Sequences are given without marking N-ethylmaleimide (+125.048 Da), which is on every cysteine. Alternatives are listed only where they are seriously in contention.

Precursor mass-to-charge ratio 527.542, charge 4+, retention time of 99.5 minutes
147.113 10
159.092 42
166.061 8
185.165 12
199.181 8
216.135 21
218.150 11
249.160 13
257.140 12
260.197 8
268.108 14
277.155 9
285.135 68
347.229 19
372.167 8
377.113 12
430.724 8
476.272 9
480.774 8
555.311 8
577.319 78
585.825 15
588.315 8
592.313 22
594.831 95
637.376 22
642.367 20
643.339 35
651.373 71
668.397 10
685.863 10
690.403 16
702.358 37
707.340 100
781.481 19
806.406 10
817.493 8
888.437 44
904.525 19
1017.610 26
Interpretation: FHSLKPHLLDIVDNM(ox)LAK, probability 99%
Modifications: oxidation on M15; Calculated monoisotopic mass: 2106.1296 Da; Share of listed intensity explained: 51%; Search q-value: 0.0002; From protein: AT21416p (Past1, Q8T8W3); Location: 374-391; Species: Drosophila melanogaster; Neutral mass: 2106.139 Da
Marked peaks: y6 (707.340), b10(2+) (594.831), b11(2+) (651.373), b2 (285.135), y6-CH4SO (643.339), y5 (592.313), b11-H2O(2+) (642.367), b10-H2O(2+) (585.825), a2 (257.140), int(DNM(ox)) (377.113), y2 (218.150), y1 (147.113), y7 (806.406), b8(2+) (480.774), b3 (372.167)

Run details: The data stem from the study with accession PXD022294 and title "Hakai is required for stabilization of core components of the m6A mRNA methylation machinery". Organism of origin: Drosophila melanogaster. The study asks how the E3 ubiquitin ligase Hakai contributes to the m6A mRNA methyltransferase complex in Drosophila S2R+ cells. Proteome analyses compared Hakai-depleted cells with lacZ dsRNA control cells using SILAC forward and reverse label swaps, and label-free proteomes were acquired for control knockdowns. Experimental condition: strain: S2R+; material: cells; silac mix: Hakai knockdown (heavy) vs lacZ control knockdown (light), forward. Proteolysis was carried out with trypsin. Spectra were acquired by HCD fragmentation; the instrument was Q Exactive Plus.